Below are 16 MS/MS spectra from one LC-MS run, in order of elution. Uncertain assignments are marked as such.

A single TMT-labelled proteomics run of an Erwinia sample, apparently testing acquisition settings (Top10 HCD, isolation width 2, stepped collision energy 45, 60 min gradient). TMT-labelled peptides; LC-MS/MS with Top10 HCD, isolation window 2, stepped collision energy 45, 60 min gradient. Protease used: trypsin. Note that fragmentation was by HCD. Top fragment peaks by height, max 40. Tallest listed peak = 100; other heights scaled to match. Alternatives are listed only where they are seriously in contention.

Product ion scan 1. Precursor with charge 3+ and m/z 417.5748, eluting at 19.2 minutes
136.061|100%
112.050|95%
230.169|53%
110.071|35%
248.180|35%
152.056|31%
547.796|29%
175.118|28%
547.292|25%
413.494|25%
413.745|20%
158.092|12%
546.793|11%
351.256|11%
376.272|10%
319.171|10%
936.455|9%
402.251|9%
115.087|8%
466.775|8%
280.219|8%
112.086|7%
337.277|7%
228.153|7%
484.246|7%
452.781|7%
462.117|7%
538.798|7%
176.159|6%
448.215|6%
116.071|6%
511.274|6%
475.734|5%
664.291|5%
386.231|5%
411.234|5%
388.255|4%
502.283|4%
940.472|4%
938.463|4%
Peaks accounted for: 175.118 is y1; 319.171 is y3; 448.215 is y4; 664.291 is y6; 402.251 is b3^2+; 466.775 is b4^2+; 538.798 is b6^2+; 158.092 is y1-17; 112.086 is immonium R-17; 230.169 is intact tag
Candidates, best first: {"(+229.16)-K(+229.16)SEESGR": "low"}
Observed mass: 1249.703 Da

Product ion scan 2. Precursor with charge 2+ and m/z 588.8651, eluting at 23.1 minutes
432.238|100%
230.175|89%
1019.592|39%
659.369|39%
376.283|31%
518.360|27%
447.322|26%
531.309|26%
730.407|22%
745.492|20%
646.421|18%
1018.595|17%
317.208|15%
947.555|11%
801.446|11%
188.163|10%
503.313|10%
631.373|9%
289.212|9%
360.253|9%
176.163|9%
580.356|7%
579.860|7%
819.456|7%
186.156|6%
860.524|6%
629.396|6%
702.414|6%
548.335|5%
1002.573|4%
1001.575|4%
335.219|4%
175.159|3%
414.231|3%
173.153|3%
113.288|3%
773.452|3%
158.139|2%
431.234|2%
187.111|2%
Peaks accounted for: 376.283 is y1; 447.322 is y2; 518.360 is y3; 646.421 is y4; 745.492 is y5; 860.524 is y6; 317.208 is b1; 432.238 is b2; 531.309 is b3; 659.369 is b4; 730.407 is b5; 801.446 is b6; 629.396 is y4-17; 414.231 is b2-18; 289.212 is a1; 503.313 is a3; 631.373 is a4; 702.414 is a5; 773.452 is a6; 579.860 is p-18^2+; 580.356 is p-17^2+; 230.175 is intact tag
Candidates, best first: {"(+229.16)-SDVQAAK(+229.16)": "high"}
Chemical formula: C45[13C]8H91N11[15N]2O16; Monoisotopic mass: 1175.6916 Da; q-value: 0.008; Observed mass: 1175.716 Da

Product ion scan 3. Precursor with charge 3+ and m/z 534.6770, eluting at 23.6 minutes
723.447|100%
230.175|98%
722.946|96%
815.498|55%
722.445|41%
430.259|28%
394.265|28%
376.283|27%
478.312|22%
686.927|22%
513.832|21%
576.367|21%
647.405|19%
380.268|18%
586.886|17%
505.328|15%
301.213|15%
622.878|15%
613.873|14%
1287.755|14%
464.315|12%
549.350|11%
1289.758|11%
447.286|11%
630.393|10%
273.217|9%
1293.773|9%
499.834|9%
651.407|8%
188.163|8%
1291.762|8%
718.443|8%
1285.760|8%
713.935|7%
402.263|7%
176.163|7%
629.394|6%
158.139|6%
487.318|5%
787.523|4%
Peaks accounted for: 376.283 is y1; 505.328 is y2; 576.367 is y3; 647.405 is y4; 718.443 is y5; 815.498 is y6; 586.886 is y7^2+; 651.407 is y8^2+; 301.213 is b1; 430.259 is b2; 787.523 is b3; 394.265 is b3^2+; 478.312 is b5^2+; 513.832 is b6^2+; 549.350 is b7^2+; 613.873 is b8^2+; 487.318 is y2-18; 629.394 is y4-18; 273.217 is a1; 402.263 is a2; 230.175 is intact tag
Candidates, best first: {"(+229.16)-AEK(+229.16)PAAAEK(+229.16)": "high"}
Chemical formula: C63[13C]12H127N14[15N]3O20; Monoisotopic mass: 1600.9757 Da; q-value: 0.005; Observed mass: 1601.009 Da

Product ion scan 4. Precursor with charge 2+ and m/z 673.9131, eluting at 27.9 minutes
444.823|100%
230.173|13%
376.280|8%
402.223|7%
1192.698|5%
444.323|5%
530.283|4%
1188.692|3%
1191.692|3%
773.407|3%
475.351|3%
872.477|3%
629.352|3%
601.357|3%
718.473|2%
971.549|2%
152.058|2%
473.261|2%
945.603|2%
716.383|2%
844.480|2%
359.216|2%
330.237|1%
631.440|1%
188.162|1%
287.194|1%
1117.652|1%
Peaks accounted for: 376.280 is y1; 971.549 is b7; 330.237 is a1
Candidates, best first: {"(+229.16)-QASQLVDK(+229.16)": "very low", "(+229.16)-GNSRDIVK(+229.16)": "very low"}
Another sequence also explains some of the peaks.
Observed mass: 1345.812 Da

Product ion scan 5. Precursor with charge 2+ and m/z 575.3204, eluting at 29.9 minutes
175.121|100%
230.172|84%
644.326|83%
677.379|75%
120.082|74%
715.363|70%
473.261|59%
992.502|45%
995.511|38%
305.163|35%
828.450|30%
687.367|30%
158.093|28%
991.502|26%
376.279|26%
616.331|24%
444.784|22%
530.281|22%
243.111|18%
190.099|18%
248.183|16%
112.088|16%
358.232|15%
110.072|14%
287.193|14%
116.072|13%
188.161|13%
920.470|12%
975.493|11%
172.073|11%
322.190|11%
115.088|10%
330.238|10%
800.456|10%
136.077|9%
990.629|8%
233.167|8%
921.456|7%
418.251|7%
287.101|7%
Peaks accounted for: none
Candidates, best first: no peptide assigned
Observed mass: 1148.626 Da

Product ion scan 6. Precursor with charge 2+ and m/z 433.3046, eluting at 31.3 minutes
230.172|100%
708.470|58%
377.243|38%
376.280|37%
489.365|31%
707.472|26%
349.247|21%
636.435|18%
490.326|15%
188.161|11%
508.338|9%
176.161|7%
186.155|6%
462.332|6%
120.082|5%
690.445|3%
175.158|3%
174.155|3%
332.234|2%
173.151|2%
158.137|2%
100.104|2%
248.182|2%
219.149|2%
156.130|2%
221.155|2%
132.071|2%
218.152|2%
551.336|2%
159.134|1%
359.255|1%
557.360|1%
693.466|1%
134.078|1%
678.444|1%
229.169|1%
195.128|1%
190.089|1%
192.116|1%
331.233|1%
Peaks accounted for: none
Candidates, best first: unidentified
Observed mass: 864.595 Da

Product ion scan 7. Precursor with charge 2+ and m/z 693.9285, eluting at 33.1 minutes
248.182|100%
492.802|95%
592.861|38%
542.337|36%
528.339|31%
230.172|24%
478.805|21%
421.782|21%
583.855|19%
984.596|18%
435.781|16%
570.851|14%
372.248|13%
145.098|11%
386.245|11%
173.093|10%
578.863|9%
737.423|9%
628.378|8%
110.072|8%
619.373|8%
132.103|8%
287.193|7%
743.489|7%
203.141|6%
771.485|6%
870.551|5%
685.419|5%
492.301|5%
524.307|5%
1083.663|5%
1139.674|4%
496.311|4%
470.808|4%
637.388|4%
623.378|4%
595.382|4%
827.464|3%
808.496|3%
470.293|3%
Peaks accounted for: 528.339 is b3; 386.245 is b6^2+; 870.551 is b7; 685.419 is p-17^2+; 230.172 is intact tag
Candidates, best first: {"(+229.16)-RAAGVSVSALAR": "very low"}
Observed mass: 1385.842 Da

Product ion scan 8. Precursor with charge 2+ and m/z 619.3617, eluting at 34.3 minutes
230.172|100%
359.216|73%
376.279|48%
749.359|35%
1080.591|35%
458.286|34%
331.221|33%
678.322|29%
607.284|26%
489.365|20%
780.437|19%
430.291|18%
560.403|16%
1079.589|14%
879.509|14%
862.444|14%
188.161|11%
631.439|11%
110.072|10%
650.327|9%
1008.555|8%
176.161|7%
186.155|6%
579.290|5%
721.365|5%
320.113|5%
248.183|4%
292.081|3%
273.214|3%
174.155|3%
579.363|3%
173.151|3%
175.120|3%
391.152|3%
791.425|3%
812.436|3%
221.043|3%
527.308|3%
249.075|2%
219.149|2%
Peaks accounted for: 376.279 is y1; 489.365 is y2; 560.403 is y3; 631.439 is y4; 780.437 is y5; 879.509 is y6; 359.216 is b1; 458.286 is b2; 607.284 is b3; 678.322 is b4; 749.359 is b5; 862.444 is b6; 331.221 is a1; 430.291 is a2; 579.290 is a3; 650.327 is a4; 721.365 is a5; 221.043 is int(C[+45.9877]A); 249.075 is int(VC[+45.9877]); 292.081 is int(C[+45.9877]AA); 320.113 is int(VC[+45.9877]A); 391.152 is int(VC[+45.9877]AA); 230.172 is intact tag
Candidates, best first: {"[+229.1629]-EVC[+45.9877]AAIK[+229.1629]": "high"}
Observed mass: 1236.709 Da

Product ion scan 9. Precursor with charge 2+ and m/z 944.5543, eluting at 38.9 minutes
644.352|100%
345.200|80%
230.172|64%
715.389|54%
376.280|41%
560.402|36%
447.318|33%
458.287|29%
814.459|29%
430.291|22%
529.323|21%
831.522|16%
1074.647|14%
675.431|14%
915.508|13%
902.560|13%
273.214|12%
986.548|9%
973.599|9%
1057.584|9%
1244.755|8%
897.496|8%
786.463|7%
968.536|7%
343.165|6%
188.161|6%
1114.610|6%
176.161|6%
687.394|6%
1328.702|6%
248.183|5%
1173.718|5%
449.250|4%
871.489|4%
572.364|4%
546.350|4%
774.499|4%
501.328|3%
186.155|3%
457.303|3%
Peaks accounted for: 376.280 is y1; 447.318 is y2; 560.402 is y3; 675.431 is y4; 774.499 is y5; 831.522 is y6; 902.560 is y7; 973.599 is y8; 1074.647 is y9; 1173.718 is y10; 1244.755 is y11; 345.200 is b1; 458.287 is b2; 529.323 is b3; 644.352 is b4; 715.389 is b5; 814.459 is b6; 915.508 is b7; 986.548 is b8; 1057.584 is b9; 1114.610 is b10; 1328.702 is b12; 897.496 is b7-18; 968.536 is b8-18; 430.291 is a2; 501.328 is a3; 687.394 is a5; 786.463 is a6; 343.165 is int(AGVD); 230.172 is intact tag
Candidates, best first: {"(+229.16)-DIADAVTAAGVDIAK(+229.16)": "very high"}
Chemical formula: C77[13C]8H144N18[15N]2O27; Monoisotopic mass: 1887.0719 Da; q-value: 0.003; Observed mass: 1887.094 Da

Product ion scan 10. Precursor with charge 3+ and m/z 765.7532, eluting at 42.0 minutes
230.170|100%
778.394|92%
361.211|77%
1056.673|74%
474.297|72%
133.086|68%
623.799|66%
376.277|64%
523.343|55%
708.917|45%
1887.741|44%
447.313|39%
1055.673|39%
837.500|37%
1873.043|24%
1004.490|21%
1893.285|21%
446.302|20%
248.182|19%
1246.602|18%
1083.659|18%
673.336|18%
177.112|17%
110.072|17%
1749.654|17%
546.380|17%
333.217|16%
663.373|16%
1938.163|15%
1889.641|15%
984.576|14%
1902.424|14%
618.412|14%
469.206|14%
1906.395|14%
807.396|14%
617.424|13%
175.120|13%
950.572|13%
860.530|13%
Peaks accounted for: 376.277 is y1; 523.343 is y2; 837.500 is y5; 950.572 is y6; 663.373 is b4; 778.394 is b5; 1004.490 is b7; 1246.602 is b9; 469.206 is int(PENQ); 230.170 is intact tag
Candidates, best first: {"(+229.16)-GQFTDPENQVISNLFK(+229.16)": "very high"}
Chemical formula: C98[13C]8H165N23[15N]2O31; Monoisotopic mass: 2294.2312 Da; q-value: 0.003; Observed mass: 2294.238 Da

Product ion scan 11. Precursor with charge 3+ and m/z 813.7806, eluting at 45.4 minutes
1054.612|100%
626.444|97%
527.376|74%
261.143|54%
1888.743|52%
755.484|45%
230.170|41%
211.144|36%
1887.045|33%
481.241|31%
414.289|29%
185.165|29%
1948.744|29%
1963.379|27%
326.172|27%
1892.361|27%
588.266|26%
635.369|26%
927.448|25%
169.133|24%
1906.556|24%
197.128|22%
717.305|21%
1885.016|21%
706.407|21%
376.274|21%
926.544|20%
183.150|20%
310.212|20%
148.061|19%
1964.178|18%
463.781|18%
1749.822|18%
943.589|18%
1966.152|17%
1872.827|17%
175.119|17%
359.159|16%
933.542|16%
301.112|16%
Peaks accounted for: 148.061 is y1; 261.143 is y2; 414.289 is b2; 527.376 is b3; 626.444 is b4; 755.484 is b5; 926.544 is b7; 1054.612 is b8; 301.112 is int(ENG); 310.212 is int(PLV); 326.172 is int(PVE); 588.266 is int(PVEFD); 717.305 is int(PVEFDE); 230.170 is intact tag
Candidates, best first: {"(+229.16)-AILVENGQPVEFDEPLVVIE": "high"}
Chemical formula: C109[13C]4H180N23[15N]O35; Monoisotopic mass: 2438.3147 Da; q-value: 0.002; Observed mass: 2438.320 Da

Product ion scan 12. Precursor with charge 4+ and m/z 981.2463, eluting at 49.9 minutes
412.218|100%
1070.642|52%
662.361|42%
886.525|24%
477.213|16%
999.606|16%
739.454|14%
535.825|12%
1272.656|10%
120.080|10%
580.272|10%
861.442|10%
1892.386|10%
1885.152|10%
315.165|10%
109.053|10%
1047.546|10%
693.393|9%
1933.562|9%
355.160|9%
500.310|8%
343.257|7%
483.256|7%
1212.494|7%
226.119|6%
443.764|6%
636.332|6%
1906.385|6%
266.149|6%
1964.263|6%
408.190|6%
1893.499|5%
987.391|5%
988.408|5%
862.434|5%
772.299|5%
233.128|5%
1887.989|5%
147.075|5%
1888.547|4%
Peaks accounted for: 147.075 is y1; 315.165 is y3; 412.218 is y4; 483.256 is y5; 693.393 is y7; 1047.546 is y10; 1272.656 is y13; 343.257 is b1; 739.454 is b5; 886.525 is b6; 999.606 is b7; 1070.642 is b8; 226.119 is int(QP); 266.149 is int(APP); 355.160 is int(PQE); 408.190 is int(PYF); 580.272 is int(PGAPQE); 636.332 is int(PQEPIA); 120.080 is immonium F
Candidates, best first: {"(+229.16)-IPLADFIAPYFSVPTEEGEESQPGAPQEPIAPPAQ": "high"}
Chemical formula: C177[13C]4H270N39[15N]O57; Monoisotopic mass: 3920.9563 Da; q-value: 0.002; Observed mass: 3920.956 Da

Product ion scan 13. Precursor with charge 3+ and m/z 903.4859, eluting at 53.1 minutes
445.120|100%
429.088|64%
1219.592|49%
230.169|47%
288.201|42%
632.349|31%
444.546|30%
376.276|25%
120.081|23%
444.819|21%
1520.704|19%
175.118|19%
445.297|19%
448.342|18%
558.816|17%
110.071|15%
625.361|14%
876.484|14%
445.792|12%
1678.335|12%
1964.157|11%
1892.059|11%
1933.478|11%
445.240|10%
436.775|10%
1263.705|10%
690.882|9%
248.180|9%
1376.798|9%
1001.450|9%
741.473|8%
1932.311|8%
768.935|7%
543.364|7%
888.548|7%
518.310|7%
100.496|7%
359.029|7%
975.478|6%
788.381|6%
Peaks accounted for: 175.118 is y1; 975.478 is y9; 1219.592 is y11; 741.473 is b5; 888.548 is b6; 1263.705 is b9; 1376.798 is b10; 543.364 is a3; 120.081 is immonium F; 230.169 is intact tag
Candidates, best first: {"(+229.16)-LLDIGFNNFLIPFVETAEEAAR": "moderate"}
Observed mass: 2707.436 Da

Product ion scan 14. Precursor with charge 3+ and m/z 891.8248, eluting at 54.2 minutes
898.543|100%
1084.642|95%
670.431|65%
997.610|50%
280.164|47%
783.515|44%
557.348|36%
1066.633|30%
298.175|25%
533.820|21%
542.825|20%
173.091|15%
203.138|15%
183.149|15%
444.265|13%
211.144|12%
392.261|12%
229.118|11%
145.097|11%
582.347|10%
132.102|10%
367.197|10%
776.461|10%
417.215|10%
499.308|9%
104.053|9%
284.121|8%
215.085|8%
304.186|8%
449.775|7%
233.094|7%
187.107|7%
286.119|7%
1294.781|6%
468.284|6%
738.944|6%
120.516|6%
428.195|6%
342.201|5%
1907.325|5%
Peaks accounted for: none
Candidates, best first: no confident match
Observed mass: 2672.453 Da

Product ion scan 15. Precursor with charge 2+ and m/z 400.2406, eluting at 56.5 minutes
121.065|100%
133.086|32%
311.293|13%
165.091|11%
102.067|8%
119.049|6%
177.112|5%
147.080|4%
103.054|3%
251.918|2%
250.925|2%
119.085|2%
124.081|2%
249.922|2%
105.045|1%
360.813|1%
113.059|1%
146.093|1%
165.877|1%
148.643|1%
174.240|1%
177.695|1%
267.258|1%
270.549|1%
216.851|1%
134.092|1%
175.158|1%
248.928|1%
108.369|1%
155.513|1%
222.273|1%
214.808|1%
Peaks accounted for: none
Candidates, best first: unassigned
Observed mass: 798.467 Da

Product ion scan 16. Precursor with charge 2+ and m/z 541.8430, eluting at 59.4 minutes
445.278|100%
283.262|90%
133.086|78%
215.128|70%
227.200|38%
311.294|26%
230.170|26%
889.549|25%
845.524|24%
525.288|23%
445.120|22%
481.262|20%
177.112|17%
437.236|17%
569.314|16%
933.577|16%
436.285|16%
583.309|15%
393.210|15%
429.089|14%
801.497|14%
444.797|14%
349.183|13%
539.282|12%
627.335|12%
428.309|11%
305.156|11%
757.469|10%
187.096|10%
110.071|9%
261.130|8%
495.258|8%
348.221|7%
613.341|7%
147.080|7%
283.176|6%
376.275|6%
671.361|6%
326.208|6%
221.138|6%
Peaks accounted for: none
Candidates, best first: no peptide assigned
Observed mass: 1081.671 Da